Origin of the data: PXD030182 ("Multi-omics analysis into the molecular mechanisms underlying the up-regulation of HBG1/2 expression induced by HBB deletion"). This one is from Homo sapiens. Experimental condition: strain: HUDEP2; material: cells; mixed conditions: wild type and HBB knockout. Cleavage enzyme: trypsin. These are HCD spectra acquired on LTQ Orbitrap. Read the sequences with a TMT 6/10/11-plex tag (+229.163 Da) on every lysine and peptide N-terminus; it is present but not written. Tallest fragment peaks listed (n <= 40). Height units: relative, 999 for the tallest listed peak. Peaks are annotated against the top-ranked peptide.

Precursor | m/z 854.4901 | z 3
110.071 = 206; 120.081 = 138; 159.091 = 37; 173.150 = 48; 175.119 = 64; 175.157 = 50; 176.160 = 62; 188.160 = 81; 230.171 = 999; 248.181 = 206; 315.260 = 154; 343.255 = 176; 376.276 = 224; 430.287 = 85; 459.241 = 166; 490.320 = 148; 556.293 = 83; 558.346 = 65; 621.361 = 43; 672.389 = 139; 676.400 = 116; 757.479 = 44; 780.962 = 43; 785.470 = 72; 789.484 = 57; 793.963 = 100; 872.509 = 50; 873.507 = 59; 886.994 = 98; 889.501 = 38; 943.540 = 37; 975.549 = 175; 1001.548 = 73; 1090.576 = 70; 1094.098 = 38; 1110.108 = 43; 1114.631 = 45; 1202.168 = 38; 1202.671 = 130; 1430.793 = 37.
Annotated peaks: tag ion 230.171 | y1 376.276 | b1 343.255 | y6 975.549 | a1 315.260 | y2 490.320 | b4 672.389 | y3 676.400 | b10²⁺ 793.963 | b12²⁺ 886.994 | b2 430.287 | b7 1001.548 | b5 785.470 | y7 1090.576 | b3 558.346 | y4 789.484 | b6 872.509 | b8 1114.631 | a5 757.479 | y15²⁺ 1110.108 | y9²⁺ 780.962 | imm W 159.091 | b13²⁺ 943.540
Potential peptides:
* LSQNISELKDGELWNK 0.99
Modified residues: only the fixed ones | Molecular formula: C106[13C]12H192N25[15N]3O34 | Precursor error: +0.6 ppm | Explained intensity: 67% | Bond coverage: 14 of 15 | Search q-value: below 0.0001 | Organism: Homo sapiens | Order taken from the database: G11-E12